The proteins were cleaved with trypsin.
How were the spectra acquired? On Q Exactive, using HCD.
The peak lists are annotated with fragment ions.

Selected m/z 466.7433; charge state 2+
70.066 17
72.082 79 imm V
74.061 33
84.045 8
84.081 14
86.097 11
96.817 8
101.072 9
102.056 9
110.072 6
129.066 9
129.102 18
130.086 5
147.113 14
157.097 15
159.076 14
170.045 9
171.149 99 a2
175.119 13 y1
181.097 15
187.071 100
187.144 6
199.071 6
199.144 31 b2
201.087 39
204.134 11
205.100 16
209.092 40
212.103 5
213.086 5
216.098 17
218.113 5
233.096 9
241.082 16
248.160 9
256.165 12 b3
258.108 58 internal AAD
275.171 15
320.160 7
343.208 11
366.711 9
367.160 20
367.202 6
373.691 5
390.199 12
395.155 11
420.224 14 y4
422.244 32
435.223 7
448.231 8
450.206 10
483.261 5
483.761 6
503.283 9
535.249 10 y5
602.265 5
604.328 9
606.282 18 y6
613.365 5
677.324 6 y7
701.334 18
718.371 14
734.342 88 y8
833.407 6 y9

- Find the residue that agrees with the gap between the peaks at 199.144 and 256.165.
  Difference 57.021, in line with glycine (G) (residue mass 57.021).

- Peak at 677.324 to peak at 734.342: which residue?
  That is a gap of 57.018, so it matches glycine (G) (residue mass 57.021).

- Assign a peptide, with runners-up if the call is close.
  VVGAADSASR (prob. 99%)

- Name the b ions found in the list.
  b2 and b3.